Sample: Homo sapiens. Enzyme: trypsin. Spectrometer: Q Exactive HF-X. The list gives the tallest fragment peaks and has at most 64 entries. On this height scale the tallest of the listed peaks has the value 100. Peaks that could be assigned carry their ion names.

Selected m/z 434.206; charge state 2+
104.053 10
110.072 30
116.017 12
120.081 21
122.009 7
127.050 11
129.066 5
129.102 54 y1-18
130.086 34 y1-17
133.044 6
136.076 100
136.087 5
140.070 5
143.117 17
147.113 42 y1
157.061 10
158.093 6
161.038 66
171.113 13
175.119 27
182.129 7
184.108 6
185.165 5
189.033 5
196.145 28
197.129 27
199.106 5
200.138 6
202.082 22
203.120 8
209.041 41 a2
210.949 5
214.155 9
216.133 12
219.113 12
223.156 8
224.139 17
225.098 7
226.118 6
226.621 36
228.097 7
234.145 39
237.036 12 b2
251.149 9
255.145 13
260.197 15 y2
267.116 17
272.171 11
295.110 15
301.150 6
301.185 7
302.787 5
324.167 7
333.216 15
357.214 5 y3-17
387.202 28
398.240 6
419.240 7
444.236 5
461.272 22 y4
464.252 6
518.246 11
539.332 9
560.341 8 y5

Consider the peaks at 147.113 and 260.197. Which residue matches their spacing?
Between the peaks lies a gap of 113.084, matching leucine or isoleucine (L/I), for which the residue mass is 113.084.

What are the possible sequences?
SC[+45.9877]AVSNLK
Probability: 0.99